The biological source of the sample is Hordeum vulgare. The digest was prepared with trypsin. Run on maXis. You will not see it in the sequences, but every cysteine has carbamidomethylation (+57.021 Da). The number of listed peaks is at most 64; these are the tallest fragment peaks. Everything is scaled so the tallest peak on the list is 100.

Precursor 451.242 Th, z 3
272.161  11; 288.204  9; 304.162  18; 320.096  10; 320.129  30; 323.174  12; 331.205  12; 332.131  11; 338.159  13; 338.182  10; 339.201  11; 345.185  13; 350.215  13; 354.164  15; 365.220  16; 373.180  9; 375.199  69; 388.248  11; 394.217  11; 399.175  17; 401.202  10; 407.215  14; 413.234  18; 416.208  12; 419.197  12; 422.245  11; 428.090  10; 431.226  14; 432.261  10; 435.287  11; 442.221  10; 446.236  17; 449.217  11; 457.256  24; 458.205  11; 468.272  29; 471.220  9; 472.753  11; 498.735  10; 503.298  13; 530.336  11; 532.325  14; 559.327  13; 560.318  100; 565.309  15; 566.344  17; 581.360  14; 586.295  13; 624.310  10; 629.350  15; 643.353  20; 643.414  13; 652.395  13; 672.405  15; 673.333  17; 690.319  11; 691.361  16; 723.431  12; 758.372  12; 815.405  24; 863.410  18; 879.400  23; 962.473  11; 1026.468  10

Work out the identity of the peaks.
- y2, 304.162
- y3, 375.199
- internal VFGD, 419.197
- y4, 503.298
- b5, 530.336
- y5, 560.318
- y6-CH4SO, 643.353
- y6-NH3, 690.319
- y8-CH4SO, 815.405
- y8, 879.400
- y9-CH4SO, 962.473
- y9, 1026.468

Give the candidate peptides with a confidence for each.
1) IIVFGDM(ox)GKAER (prob. 99%)

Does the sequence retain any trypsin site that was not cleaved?
Cleavage was missed after K9, for a total of 1.

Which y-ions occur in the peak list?
y2, y3, y4, y5, y8 and y9.